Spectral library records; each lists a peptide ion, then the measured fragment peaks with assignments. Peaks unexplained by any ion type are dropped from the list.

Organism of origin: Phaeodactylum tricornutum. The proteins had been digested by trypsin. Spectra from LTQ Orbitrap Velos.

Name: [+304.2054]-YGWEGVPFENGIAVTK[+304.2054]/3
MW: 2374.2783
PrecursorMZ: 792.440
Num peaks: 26
136.076 9 immonium Y
159.092 4 immonium W
301.113 4 internal ENG
305.209 15 whole tag
356.191 5 internal NGIA
451.315 62 y1
468.273 8 b1
488.210 7 internal PFEN
525.295 5 b2
545.234 23 internal PFENG
552.362 41 y2
651.432 25 y3
681.887 4 y10-NH3 2+
683.379 3 a3
690.394 4 y10 2+
711.369 8 b3
722.468 56 y4
840.413 11 b4
892.576 6 y6
897.436 38 b5
968.508 19 a6
996.504 100 b6
1006.618 8 y7
1240.615 7 b8
1369.666 4 b9
1540.722 9 b11
Estimated probability: 0.90

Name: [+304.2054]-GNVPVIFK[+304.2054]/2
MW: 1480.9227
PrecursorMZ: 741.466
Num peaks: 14
305.209 14 whole tag
310.211 16 internal PVI
362.232 20 b1
448.280 15 a2
451.311 26 y1
476.273 100 b2
547.348 42 a3
575.341 62 b3
598.383 21 y2
672.395 10 b4
711.466 9 y3
743.467 6 a5
771.463 24 b5
907.586 16 y5
Estimated probability: 0.99

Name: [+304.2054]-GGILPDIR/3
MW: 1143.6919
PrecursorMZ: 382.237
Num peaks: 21
158.092 2 y1-NH3
175.119 15 y1
185.092 2 internal PD-CO
201.124 2 internal DI-CO
213.087 6 internal PD
229.119 1 internal DI
250.645 24 y4 2+
271.177 5 y2-NH3
288.203 100 y2
326.173 2 internal LPD
362.231 10 b1
386.204 2 y3-NH3
391.258 7 a2
403.230 13 y3
419.253 83 b2
483.257 6 y4-NH3
500.283 61 y4
504.342 41 a3
532.337 59 b3
613.365 9 y5
645.422 5 b4
Estimated probability: 0.99

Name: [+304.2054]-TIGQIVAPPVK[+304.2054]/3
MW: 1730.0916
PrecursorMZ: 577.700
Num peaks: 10
305.211 12 whole tag
372.748 100 y4 2+
451.315 41 y1
647.433 23 y3
704.421 24 b4
744.489 66 y4
815.530 16 y5
817.509 34 b5
916.575 16 b6
987.610 37 b7
Estimated probability: 0.98

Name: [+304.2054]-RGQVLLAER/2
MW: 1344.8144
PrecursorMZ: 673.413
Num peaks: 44
102.055 3 immonium E
112.087 14 immonium R-NH3
173.092 4 internal AE-CO
175.119 100 y1
185.128 4 internal LA
186.088 5 internal GQ
201.087 7 internal AE
285.155 4 internal GQV
287.135 10 y2-NH3
304.163 5 y2
305.210 5 whole tag
358.173 8 y3-NH3
364.715 3 b4-NH3 2+
373.232 23 b4 2+
375.200 8 y3
398.240 4 internal GQVL
429.775 51 b5 2+
461.312 7 b1
471.258 3 y4-NH3
486.317 27 b6 2+
488.277 5 y4
521.838 12 b7 2+
584.337 3 y5-NH3
586.359 5 b8 2+
601.367 12 y5
629.364 18 b3-NH3
646.397 4 b3
664.403 8 p-H2O 2+
664.899 79 p-NH3 2+
700.437 12 y6
717.466 9 a4
728.433 20 b4-NH3
745.460 14 b4
828.487 6 y7
830.548 10 a5
841.515 14 b5-NH3
858.542 18 b5
885.514 36 y8
943.630 12 a6
954.596 8 b6-NH3
971.626 8 b6
1042.670 6 b7
1143.709 29 a8
1171.704 12 b8
Estimated probability: 0.99

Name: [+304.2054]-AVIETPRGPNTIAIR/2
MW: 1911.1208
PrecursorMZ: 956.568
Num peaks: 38
112.087 4 immonium R-NH3
158.092 6 y1-NH3
175.119 69 y1
288.203 6 y2
305.210 9 whole tag
348.254 8 a1
359.239 6 y3
376.246 100 b1
447.320 13 a2
472.329 5 y4
475.315 56 b2
547.824 6 y10 2+
560.403 4 a3
573.372 4 y5
588.400 19 b3
598.347 10 y11 2+
717.443 18 b4
720.908 4 b11 2+
777.450 4 b12 2+
784.469 9 y7
800.475 4 b5-H2O
812.972 9 b13 2+
818.492 12 b5
824.455 3 y8-NH3
841.489 17 y8
947.564 10 p-H2O 2+
948.056 41 p-NH3 2+
1071.646 5 b7
1077.613 19 y10-NH3
1094.636 6 y10
1111.645 3 b8-NH3
1178.663 10 y11-NH3
1195.682 5 y11
1307.710 10 y12-NH3
1420.789 18 y13-NH3
1519.847 12 y14-NH3
1520.861 14 y14-NH3 isotope
1607.920 5 b13-NH3
Estimated probability: 0.99